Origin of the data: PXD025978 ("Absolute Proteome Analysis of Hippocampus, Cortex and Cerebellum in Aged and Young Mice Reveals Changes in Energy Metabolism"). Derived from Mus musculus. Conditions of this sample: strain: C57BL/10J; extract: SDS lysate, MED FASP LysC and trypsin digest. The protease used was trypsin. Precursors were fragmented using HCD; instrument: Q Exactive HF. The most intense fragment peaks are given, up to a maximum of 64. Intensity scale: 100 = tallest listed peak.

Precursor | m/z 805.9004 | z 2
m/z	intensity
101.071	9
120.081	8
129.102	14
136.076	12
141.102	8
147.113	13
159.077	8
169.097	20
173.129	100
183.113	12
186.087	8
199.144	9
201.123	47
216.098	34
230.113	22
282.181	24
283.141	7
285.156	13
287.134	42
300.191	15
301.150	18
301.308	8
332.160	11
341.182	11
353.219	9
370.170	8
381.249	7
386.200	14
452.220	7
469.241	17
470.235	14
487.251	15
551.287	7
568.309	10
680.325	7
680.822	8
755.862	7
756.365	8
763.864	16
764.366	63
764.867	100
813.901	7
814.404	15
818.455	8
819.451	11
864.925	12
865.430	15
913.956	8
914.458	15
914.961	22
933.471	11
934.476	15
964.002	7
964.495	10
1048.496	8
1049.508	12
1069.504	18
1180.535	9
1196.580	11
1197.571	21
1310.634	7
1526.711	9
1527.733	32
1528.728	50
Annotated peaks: 101.071 = immonium Q | 129.102 = y1-H2O | 136.076 = immonium Y | 147.113 = y1 | 159.077 = b2 | 230.113 = b3 | 283.141 = b4-H2O | 301.150 = b4 | 1069.504 = y9 | 1180.535 = y10-NH3 | 1197.571 = y10 | 1310.634 = y11
Likeliest peptide: SAAALQSDLEDSLYK (0.90)
Modified residues: none
Chemical formula: C69H111N17O27
Share of listed intensity explained: 14%
Backbone bonds with an ion: 6 of 14
Neutral mass: 1609.786 Da
Peptide ends: one end was not made by the enzyme